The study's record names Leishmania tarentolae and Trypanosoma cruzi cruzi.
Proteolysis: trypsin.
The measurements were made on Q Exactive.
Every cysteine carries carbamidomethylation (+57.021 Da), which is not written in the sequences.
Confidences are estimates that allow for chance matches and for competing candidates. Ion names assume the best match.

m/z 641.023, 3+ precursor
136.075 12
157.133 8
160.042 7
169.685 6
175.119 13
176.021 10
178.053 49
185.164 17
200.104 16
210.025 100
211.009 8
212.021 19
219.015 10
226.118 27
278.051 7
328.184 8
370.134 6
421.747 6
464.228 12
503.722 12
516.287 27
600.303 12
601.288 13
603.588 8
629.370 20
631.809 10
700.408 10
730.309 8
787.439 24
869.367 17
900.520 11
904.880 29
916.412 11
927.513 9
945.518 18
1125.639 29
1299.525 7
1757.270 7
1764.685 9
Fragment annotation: 175.119 [y1], 185.164 [a2], 328.184 [b3], 516.287 [y5], 600.303 [b6], 629.370 [y6], 700.408 [y7], 787.439 [y8], 900.520 [y9], 1125.639 [y11]
Suggested sequence: VIDGSQPVPQLSAIGNAVR
Estimated confidence: 99%
PTMs: none
Monoisotopic mass: 1920.0429 Da
Share of listed intensity explained: 27%
Bond coverage: 9 of 18
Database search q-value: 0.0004
Observed mass: 1920.047 Da
Order not fixed by the main ion series: V1-D3, G4-Q6, P7-V8, P9-Q10, G15-V18